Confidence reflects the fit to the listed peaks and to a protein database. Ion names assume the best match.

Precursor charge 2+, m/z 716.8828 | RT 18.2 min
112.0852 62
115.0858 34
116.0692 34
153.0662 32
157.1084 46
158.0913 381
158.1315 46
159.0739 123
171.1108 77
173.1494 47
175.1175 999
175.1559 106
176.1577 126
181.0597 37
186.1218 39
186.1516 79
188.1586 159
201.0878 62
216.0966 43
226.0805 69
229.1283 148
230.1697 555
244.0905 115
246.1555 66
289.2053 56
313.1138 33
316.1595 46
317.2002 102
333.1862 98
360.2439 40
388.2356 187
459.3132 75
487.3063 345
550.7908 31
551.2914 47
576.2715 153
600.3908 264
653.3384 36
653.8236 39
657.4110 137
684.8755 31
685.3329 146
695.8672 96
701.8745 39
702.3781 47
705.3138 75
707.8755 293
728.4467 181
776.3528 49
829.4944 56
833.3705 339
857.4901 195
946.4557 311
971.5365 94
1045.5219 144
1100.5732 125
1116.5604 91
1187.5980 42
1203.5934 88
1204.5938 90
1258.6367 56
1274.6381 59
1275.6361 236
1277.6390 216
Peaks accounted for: 175.1175 -> y1 +R; 246.1555 -> y2 +A; 333.1862 -> y3 +S; 576.2715 -> y5 +NE; 705.3138 -> y6 +E; 776.3528 -> y7 +A; 833.3705 -> y8 +G; 946.4557 -> y9 +L; 1045.5219 -> y10 +V; 1116.5604 -> y11 +A; 317.2002 -> b1 +(+229.16)-S; 388.2356 -> b2 +A; 487.3063 -> b3 +V; 600.3908 -> b4 +L; 657.4110 -> b5 +G; 728.4467 -> b6 +A; 857.4901 -> b7 +E; 971.5365 -> b8 +N; 1100.5732 -> b9 +E; 1187.5980 -> b10 +S; 1258.6367 -> b11 +A; 157.1084 -> y1-H2O; 158.0913 -> y1-NH3; 229.1283 -> y2-NH3; 316.1595 -> y3-NH3; 289.2053 -> a1; 360.2439 -> a2; 459.3132 -> a3; 829.4944 -> a7; 707.8755 -> p-H2O²⁺; 159.0739 -> int(SA); 171.1108 -> int(AV); 201.0878 -> int(AE); 216.0966 -> int(EN-CO); 226.0805 -> int(EN-H2O); 244.0905 -> int(EN); 112.0852 -> R-NH3 immonium; 230.1697 -> intact tag
Likeliest peptide: (+229.16)-SAVLGAENESAR
Chance of being right: 99%
Alternative assignments: none close
Modified residues: a TMT 6/10/11-plex tag on the N-terminus
Chemical formula: C56[13C]4H102N17[15N]O22
Theoretical neutral mass: 1431.7521 Da
Precursor error: -0.7 ppm
Matched intensity: 76%
Bonds covered: 11 of 11
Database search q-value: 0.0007
Measured neutral mass: 1431.751 Da
Order taken from the database: none

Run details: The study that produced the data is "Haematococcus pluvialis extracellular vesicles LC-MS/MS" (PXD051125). Sample details: organism: Haematococcus pluvialis; material: extracellular vesicles from culture medium; treatment: high light (350 µmol/m2/s) and sodium acetate (45 mM) stress; extract: exosome protein extraction kit, tryptic peptides; method: TMT labelling, HPLC fractionation, LC-MS/MS. For digestion, trypsin was used.